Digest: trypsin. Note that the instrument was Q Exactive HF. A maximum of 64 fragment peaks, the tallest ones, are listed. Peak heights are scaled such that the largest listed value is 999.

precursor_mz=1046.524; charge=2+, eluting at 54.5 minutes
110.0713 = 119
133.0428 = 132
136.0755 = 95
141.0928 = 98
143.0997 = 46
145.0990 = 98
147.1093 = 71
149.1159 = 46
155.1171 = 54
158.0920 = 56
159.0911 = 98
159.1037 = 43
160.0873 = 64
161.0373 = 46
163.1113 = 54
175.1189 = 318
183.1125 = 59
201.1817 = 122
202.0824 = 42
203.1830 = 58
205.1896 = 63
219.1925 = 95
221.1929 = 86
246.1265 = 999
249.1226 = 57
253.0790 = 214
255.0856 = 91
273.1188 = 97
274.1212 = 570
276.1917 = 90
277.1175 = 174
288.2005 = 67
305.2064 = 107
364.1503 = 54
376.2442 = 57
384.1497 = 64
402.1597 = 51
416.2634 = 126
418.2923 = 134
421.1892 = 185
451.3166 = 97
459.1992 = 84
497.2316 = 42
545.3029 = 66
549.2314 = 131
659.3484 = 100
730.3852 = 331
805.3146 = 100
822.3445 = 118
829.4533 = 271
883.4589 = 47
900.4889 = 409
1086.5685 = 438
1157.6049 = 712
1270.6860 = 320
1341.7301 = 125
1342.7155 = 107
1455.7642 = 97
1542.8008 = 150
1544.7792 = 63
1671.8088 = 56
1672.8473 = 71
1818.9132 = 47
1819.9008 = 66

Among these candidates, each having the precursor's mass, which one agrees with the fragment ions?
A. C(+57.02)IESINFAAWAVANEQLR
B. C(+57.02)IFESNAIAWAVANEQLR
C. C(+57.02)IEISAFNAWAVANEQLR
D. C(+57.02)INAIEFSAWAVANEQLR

Answer: B, C(+57.02)IFESNAIAWAVANEQLR.

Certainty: 0.99
Annotation: 133.0428 (a1) | 158.0920 (y1-NH3) | 159.0911 (Imm-W) | 175.1189 (y1) | 202.0824 (internal SN) | 246.1265 (a2) | 249.1226 (internal FE-CO) | 273.1188 (internal SNA) | 274.1212 (b2) | 277.1175 (internal FE) | 288.2005 (y2) | 364.1503 (internal FES) | 402.1597 (internal ESNA) | 416.2634 (y3) | 421.1892 (b3) | 545.3029 (y4) | 659.3484 (y5) | 730.3852 (y6) | 805.3146 (b7-NH3) | 822.3445 (b7) | 829.4533 (y7) | 883.4589 (y8-NH3) | 900.4889 (y8) | 1086.5685 (y9) | 1157.6049 (y10) | 1270.6860 (y11) | 1341.7301 (y12) | 1455.7642 (y13) | 1542.8008 (y14) | 1818.9132 (y16)